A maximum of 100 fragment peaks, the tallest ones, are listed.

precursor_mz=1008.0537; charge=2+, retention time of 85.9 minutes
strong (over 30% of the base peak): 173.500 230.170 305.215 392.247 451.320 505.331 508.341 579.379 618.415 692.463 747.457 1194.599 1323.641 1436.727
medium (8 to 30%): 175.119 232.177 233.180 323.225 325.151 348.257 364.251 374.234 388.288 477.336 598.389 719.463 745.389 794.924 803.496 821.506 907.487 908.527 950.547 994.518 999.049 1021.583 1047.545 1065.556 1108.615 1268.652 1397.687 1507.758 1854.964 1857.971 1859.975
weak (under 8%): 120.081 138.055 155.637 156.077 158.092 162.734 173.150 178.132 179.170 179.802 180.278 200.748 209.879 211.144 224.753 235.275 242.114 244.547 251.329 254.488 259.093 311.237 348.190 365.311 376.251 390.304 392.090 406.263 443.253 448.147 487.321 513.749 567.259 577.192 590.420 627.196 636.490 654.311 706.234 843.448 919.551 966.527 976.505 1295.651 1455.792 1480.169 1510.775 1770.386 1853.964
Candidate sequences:
* (+304.21)-SLLEC(+57.02)SAEEIAGK(+304.21) [0.99]
Mods: a TMTpro tag on the N-terminus, carbamidomethylation on C5 and a TMTpro tag on K13
Calculated monoisotopic mass: 2014.0902 Da
Precursor mass error: +1.3 ppm
Share of listed intensity explained: 66%
Cleavages seen: 12 of 12
Order not fixed by the main ion series: none
Marked peaks: 508.341 y2+; 579.379 y3+; 451.320 y1+; 392.247 b1+; 505.331 b2+; 618.415 b3+; 305.215 cleaved tag; 1323.641 b9+; 747.457 b4+; 692.463 y4+; 1194.599 b8+; 1436.727 b10+; 821.506 y5+; 994.518 b6+; 477.336 a2+; 907.487 b5+; 950.547 y6+; 1108.615 y8+; 1065.556 b7+; 1021.583 y7+; 1507.758 b11+; 719.463 a4+; 364.251 a1+; 803.496 y5-H2O+; 999.049 precursor-H2O++; 1397.687 y10+; 1268.652 y9+; 1047.545 b7-H2O+; 1295.651 a9+; 966.527 a6+; 487.321 b2-H2O+; 590.420 a3+; 1510.775 y11+; 448.147 int EC(+57.02)SA; 976.505 b6-H2O+; 259.093 int EE

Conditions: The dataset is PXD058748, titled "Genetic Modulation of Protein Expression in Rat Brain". The sample analysed here came from Rattus norvegicus. Recorded for this sample: material: whole brain. Proteolysis: trypsin. The measurements used Orbitrap Fusion as the mass spectrometer and HCD for fragmentation.